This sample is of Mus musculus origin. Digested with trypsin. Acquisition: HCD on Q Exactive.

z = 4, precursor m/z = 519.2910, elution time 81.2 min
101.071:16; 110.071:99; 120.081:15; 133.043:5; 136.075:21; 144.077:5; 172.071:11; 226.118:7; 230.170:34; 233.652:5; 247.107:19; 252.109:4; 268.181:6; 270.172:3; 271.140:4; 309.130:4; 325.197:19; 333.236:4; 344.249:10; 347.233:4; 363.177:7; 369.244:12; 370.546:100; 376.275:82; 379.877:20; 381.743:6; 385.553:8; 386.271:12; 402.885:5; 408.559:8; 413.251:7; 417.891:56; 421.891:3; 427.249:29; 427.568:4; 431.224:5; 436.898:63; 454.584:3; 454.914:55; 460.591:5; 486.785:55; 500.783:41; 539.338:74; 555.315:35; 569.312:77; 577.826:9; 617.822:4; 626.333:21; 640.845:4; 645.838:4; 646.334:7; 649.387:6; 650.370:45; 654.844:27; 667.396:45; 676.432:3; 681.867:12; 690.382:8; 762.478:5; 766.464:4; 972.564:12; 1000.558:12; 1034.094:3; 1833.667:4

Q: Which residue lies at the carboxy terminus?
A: K, lysine.

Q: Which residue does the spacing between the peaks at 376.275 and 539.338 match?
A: The gap amounts to 163.063; the matching residue is tyrosine (Y) at residue mass 163.063.

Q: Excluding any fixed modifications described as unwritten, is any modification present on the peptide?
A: Reportable modification: yes; a TMT 6/10/11-plex tag on the N-terminus, carbamidomethylation on C5 and a TMT 6/10/11-plex tag on K13.

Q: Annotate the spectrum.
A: y1 at 376.275, y2 at 539.338, y2^2 at 270.172, y3 at 667.396, y4 at 766.464, b1 at 386.271, b4^2 at 347.233, b5^2 at 427.249, b6 at 1000.558, b6^2 at 500.783, b7^2 at 569.312, b7^3 at 379.877, b8^2 at 626.333, b8^3 at 417.891, b9^2 at 654.844, b9^3 at 436.898, y3-H2O at 649.387, y3-NH3 at 650.370, b2-NH3^2 at 233.652, b4-NH3 at 676.432, b8-NH3^2 at 617.822, b9-H2O^2 at 645.838, b9-NH3^2 at 646.334, a6 at 972.564, int(NG-CO) at 144.077, int(NG) at 172.071, int(HN) at 252.109, int(NGV) at 271.140, int(HNG) at 309.130, Imm-Q at 101.071, Imm-H at 110.071, Imm-F at 120.081, Imm-C(cam) at 133.043, Imm-Y at 136.075, tag ion at 230.170

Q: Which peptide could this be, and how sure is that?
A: [TMT6plex]-RPPLC[Carbamidomethyl]FHNGVQYK[TMT6plex] - 0.99

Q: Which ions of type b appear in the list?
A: b1, b4, b5, b6, b7, b8 and b9.

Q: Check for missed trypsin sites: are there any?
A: None present.